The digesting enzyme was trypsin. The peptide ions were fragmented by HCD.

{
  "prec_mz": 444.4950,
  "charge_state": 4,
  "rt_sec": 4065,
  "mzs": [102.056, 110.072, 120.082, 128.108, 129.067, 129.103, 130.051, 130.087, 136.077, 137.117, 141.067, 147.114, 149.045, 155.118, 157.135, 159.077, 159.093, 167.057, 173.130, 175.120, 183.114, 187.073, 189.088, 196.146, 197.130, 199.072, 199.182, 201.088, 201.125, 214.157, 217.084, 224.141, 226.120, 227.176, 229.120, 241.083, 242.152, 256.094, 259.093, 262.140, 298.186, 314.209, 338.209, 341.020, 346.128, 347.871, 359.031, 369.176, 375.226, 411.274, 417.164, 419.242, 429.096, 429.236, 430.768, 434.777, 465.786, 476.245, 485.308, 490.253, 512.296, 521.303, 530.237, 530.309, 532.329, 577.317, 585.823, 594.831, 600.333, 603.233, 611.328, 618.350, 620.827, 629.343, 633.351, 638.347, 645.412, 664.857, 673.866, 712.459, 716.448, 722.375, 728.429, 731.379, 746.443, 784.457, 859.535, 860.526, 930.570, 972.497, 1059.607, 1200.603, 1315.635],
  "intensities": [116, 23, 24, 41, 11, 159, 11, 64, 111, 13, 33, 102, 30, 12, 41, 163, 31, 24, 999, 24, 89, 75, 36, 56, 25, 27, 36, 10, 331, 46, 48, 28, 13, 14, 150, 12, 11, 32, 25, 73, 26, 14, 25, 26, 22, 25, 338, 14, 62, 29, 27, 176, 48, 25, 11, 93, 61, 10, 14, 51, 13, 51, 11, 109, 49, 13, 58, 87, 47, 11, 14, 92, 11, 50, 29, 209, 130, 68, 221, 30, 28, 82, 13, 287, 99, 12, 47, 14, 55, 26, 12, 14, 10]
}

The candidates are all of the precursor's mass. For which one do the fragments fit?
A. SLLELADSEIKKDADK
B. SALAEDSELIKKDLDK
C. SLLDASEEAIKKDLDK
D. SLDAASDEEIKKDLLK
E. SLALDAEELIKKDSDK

Candidate C.

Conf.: very high
Matched peaks:
immonium E: 102.056
y1-H2O: 129.103
y1-NH3: 130.087
int. AS-H2O: 141.067
y1: 147.114
int. AS: 159.077
a2: 173.130
b2-H2O: 183.114
int. DA: 187.073
int. SE-CO: 189.088
int. SE-H2O: 199.072
int. LL-CO: 199.182
int. EA: 201.088
b2: 201.125
int. SE: 217.084
int. LL: 227.176
int. LD: 229.120
int. EE-H2O: 241.083
int. EE: 259.093
y2: 262.140
b3: 314.209
int. SEE: 346.128
y3: 375.226
int. ASEE: 417.164
b4: 429.236
y8++: 465.786
int. IKKD: 485.308
y4: 490.253
y9-H2O++: 521.303
y9++: 530.309
y10-H2O++: 585.823
y10++: 594.831
y5-H2O: 600.333
y5: 618.350
y11-H2O++: 629.343
y11++: 638.347
y12-H2O++: 664.857
y12++: 673.866
y13-H2O++: 722.375
y6-H2O: 728.429
y13++: 731.379
y6: 746.443
y7: 859.535
y8: 930.570
y9: 1059.607